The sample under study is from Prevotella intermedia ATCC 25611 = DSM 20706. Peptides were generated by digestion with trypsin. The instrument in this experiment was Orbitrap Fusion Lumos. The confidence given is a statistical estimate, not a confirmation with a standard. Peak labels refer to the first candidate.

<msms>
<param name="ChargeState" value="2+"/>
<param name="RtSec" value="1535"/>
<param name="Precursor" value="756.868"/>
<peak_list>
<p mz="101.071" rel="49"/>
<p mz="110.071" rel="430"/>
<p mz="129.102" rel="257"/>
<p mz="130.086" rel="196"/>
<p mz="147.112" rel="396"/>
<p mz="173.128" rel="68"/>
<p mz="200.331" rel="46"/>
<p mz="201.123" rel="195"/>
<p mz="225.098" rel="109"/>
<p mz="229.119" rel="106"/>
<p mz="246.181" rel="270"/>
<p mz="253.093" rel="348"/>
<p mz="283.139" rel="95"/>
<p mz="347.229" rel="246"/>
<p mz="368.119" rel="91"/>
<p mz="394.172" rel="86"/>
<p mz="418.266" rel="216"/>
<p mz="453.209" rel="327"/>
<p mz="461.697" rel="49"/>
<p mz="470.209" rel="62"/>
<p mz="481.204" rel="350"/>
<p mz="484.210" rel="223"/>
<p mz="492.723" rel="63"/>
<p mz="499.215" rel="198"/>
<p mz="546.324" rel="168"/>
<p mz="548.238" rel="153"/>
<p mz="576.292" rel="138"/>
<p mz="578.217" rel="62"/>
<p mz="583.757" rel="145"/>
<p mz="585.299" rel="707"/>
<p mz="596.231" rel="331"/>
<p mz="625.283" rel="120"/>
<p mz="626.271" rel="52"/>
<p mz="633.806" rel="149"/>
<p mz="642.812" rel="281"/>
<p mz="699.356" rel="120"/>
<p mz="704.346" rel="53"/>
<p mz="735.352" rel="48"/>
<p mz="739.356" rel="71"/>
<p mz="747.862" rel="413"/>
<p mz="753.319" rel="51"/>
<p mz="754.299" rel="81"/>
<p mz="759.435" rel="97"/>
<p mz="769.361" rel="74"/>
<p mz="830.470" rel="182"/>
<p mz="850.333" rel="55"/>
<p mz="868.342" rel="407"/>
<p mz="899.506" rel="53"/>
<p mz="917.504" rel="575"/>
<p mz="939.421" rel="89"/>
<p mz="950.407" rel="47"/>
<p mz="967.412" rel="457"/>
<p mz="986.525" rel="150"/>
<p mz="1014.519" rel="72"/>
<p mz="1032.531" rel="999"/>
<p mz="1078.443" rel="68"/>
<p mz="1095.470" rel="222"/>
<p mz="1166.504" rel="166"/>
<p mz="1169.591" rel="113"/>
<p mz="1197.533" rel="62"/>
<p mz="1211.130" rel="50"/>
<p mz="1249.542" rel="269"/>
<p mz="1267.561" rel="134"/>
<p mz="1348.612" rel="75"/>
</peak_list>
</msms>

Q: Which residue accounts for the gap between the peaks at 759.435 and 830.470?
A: The match is alanine (A): gap 71.035, residue mass 71.037.

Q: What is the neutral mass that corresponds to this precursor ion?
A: Neutral mass: 1511.721 Da; formula: (m/z − 1.00728) × 2.

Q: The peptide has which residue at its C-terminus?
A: Residue: lysine (K).

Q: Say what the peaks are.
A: 147.112 = y1, 246.181 = y2, 347.229 = y3, 418.266 = y4, 546.324 = y5, 759.435 = y7, 830.470 = y8, 917.504 = y9, 1032.531 = y10, 1169.591 = y11, 585.299 = y11^2, 642.812 = y12^2, 699.356 = y13^2, 229.119 = b2, 481.204 = b4, 596.231 = b5, 754.299 = b7, 868.342 = b8, 967.412 = b9, 484.210 = b9^2, 1095.470 = b10, 548.238 = b10^2, 1166.504 = b11, 583.757 = b11^2, 1267.561 = b12, 129.102 = y1-H2O, 130.086 = y1-NH3, 1014.519 = y10-H2O, 576.292 = y11-H2O^2, 633.806 = y12-H2O^2, 578.217 = b5-H2O, 850.333 = b8-H2O, 1078.443 = b10-NH3, 1249.542 = b12-H2O, 1348.612 = b13-H2O, 201.123 = a2, 453.209 = a4, 939.421 = a9, 747.862 = p-H2O^2, 225.098 = DH-CO internal, 253.093 = DH internal, 368.119 = DHN[+0.9840] internal, 101.071 = immonium Q, 110.071 = immonium H

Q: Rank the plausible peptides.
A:
1) DLDHN[+0.9840]SANVQATVK 99%